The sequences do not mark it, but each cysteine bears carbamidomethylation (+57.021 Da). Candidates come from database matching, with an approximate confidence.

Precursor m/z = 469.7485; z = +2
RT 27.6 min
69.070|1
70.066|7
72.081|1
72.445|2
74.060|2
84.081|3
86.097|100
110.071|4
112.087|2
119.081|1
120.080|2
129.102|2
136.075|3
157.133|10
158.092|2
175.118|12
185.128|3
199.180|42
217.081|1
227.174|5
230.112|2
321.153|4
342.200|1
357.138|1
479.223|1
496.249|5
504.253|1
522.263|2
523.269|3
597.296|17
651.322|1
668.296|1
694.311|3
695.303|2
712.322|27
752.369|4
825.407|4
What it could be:
1. LIDTGTYR - 99%
Elemental formula: C41H67N11O14 | Precursor mass error: -4.7 ppm | Bonds covered: 5 of 7 | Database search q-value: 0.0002 | Protein match: Small ribosomal subunit protein uS13 (rpsM, A0A0K2G9N0) | Residues: 81-88 | Organism: Nitrospira moscoviensis | Measured neutral mass: 937.482 Da
Ion assignments: 86.097 is imm(L/I); 199.180 is a(2); 712.322 is y(6); 597.296 is y(5); 175.118 is y(1); 227.174 is b(2); 496.249 is y(4); 321.153 is y(2)-NH3; 825.407 is y(7); 136.075 is imm(Y); 694.311 is y(6)-H2O; 74.060 is imm(T); 158.092 is y(1)-NH3; 695.303 is y(6)-NH3; 112.087 is imm(R-NH3); 217.081 is DT internal; 479.223 is y(4)-NH3; 342.200 is b(3)

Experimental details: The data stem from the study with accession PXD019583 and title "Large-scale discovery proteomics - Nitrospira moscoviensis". Origin (species): Nitrospira moscoviensis. Recorded for this sample: run type: fraction series; strain: M-1; genome: NZ_CP011801.1; material: cells; medium: NOB mineral salts medium with nitrite; setting: membrane bioreactor, steady state; extract: soluble protein fraction, high pH reversed-phase fractionated; fraction: high pH fraction 3. Enzymatic digestion was performed using trypsin. Acquisition was done on Q Exactive.